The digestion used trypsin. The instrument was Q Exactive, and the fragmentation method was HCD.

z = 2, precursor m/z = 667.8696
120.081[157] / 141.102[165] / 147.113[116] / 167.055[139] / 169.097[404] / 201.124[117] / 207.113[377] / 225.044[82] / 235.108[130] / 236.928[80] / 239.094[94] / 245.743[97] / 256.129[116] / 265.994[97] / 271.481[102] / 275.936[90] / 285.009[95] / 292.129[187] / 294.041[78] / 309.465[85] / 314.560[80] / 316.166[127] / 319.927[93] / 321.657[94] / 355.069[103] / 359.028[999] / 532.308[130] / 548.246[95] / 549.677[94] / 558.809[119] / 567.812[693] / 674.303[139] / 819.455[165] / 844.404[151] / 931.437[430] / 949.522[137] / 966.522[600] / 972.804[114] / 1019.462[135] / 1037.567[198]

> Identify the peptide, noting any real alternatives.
{"LSPAFSSLGNTIK": "99%"}

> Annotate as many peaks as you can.
y1	147.113
y5	532.308
y8	819.455
y9	966.522
y10	1037.567
y11^2	567.812
b2	201.124
y11-H2O^2	558.809
internal-SPA	256.129
internal-PAF	316.166
imm F	120.081

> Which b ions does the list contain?
b2.

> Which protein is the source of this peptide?
Dihydroorotate dehydrogenase (THSYN_04345, A0A2K8U3V3), residues 173 to 185.